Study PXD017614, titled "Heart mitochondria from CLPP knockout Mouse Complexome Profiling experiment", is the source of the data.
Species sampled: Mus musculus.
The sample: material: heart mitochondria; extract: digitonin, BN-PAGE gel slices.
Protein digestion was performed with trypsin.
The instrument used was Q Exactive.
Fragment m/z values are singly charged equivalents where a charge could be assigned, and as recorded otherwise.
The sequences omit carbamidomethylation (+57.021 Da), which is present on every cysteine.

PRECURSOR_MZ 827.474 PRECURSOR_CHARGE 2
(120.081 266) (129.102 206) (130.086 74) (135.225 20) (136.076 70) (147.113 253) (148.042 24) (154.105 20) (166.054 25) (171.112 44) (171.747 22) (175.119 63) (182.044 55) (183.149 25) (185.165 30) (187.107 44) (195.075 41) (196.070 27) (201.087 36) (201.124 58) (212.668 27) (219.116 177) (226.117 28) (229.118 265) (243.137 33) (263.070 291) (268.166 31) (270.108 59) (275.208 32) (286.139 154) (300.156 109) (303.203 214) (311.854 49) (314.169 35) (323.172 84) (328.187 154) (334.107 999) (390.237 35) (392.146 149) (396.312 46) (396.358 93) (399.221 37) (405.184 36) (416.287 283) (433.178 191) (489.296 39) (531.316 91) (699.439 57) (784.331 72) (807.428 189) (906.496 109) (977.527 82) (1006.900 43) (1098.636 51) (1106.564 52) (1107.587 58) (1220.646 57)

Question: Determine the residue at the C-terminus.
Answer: Residue: lysine (K).

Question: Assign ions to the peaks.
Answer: 147.113 = y1 +K, 275.208 = y2 +K, 390.237 = y3 +D, 699.439 = y6 +PLV, 229.118 = b2 +LD, 328.187 = b3 +V, 129.102 = y1-H2O, 130.086 = y1-NH3, 201.124 = a2

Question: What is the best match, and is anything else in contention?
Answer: LDVVEALQSPLVDKK
Reliability: very high
Other possibilities: n/a

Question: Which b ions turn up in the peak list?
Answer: b2 and b3.